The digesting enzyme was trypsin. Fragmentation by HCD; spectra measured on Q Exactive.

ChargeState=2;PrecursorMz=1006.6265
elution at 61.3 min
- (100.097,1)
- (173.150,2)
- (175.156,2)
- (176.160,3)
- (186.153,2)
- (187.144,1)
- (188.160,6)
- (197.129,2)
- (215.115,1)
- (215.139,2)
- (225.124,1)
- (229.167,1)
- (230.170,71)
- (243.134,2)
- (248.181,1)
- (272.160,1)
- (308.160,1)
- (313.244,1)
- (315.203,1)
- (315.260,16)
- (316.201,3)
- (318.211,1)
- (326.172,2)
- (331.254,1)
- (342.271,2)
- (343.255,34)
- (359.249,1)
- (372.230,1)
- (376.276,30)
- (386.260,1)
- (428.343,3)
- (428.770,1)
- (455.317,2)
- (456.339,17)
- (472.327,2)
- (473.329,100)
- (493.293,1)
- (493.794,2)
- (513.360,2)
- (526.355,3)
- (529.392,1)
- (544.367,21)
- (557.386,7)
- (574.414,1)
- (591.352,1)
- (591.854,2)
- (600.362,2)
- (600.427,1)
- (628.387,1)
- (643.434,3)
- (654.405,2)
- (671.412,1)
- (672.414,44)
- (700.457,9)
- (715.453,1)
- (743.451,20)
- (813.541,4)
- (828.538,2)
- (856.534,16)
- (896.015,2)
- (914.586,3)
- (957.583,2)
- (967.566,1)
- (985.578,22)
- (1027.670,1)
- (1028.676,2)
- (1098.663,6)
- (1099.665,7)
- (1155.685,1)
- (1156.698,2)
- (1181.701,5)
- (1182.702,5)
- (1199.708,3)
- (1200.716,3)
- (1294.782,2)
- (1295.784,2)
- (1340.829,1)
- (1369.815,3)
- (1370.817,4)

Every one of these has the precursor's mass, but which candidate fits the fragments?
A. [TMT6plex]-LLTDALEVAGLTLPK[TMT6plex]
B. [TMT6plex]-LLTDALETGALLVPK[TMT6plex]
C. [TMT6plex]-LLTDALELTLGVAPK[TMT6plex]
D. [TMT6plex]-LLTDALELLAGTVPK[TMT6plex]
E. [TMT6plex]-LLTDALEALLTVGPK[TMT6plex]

[TMT6plex]-LLTDALELTLGVAPK[TMT6plex], listed as C. Matching b and y ions: 13 for A, 12 for B, 19 for C, 14 for D and 12 for E.

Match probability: 0.99
Fragment assignments:
int(LT-CO): 187.144
int(LT-H2O): 197.129
int(LT): 215.139
int(LE-H2O): 225.124
tag ion: 230.170
int(LE): 243.134
int(TLG): 272.160
a1: 315.260
b1: 343.255
y1-NH3: 359.249
y1: 376.276
a2: 428.343
y2-H2O: 455.317
b2: 456.339
y2: 473.329
y3-H2O: 526.355
a3: 529.392
y3: 544.367
b3: 557.386
y4: 643.434
b4-H2O: 654.405
b4: 672.414
y5: 700.457
a5: 715.453
b5: 743.451
y6: 813.541
a6: 828.538
b6: 856.534
y7: 914.586
a7: 957.583
b7-H2O: 967.566
b7: 985.578
y8: 1027.670
b8: 1098.663
b8 13C: 1099.665
b9-H2O: 1181.701
b9-H2O 13C: 1182.702
b9: 1199.708
b9 13C: 1200.716
b10-H2O: 1294.782
b10-H2O 13C: 1295.784
y11: 1340.829
b11: 1369.815
b11 13C: 1370.817